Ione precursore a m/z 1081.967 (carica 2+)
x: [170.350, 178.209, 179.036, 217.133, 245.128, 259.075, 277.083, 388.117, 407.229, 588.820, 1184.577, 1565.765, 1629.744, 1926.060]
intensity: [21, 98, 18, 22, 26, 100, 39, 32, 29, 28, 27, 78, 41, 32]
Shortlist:
- EM[Oxidation]EEPFEASQIGSSAM[Oxidation]PYK: uncertain
Ions assigned: b2-18 = 259.075, b2 = 277.083, b3-18 = 388.117, y3 = 407.229, y11 = 1184.577

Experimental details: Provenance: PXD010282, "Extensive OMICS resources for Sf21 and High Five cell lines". The study covers Spodoptera frugiperda and Trichoplusia ni. Conditions of this sample: strain: High Five; material: cells; extract: tryptic peptides, high pH reversed-phase prefractionated; method: MaxQuant Andromeda peak list, HCD FTMS. Protease: trypsin. Note that fragments of known charge are reported as if singly charged.